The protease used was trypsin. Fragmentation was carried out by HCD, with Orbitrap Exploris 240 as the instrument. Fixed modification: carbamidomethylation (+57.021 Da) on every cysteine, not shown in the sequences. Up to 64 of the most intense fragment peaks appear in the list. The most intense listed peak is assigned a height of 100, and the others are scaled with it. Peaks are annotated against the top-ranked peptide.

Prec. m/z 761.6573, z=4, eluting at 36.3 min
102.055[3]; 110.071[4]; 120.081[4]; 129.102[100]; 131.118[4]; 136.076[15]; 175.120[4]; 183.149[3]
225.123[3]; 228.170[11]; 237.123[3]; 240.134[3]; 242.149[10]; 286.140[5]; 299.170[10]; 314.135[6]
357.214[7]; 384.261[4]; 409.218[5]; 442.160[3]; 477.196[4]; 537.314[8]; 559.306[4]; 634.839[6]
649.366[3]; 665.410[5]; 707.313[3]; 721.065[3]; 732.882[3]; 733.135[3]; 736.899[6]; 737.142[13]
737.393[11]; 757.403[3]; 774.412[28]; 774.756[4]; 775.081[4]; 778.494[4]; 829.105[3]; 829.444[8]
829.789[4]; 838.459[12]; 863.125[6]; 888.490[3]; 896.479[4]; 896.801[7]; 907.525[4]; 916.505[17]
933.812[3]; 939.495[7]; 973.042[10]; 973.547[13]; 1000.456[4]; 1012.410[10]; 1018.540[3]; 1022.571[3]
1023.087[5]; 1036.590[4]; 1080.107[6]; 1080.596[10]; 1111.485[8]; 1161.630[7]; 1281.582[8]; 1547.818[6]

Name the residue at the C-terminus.
Residue: arginine (R).

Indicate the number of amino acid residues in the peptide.
It contains 26 residues.

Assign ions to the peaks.
immonium E (102.055), immonium Y (136.076), y1 (175.120), b2 (228.170), b3 (357.214), y3 (409.218), int(YYD) (442.160), y4 (537.314), b5 (559.306), y5 (665.410), precursor-NH3^4 (757.403), y13^2 (774.412), y20^3 (774.756), y6 (778.494), y21^3 (829.105), y14-H2O^2 (829.444), y14^2 (838.459), y23^3 (896.479), y7 (907.525), y16^2 (916.505), y24^3 (939.495), y17^2 (973.042), y17^2 isotope (973.547), b8 (1000.456), y18^2 (1022.571), y8 (1036.590), y19^2 (1080.107), y20^2 (1161.630), y13 (1547.818)

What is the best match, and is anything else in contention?
VKETTYYDVLGVKPNATQEELKKAYR
Posterior probability: 99%

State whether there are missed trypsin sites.
3, after K2, K22 and K23.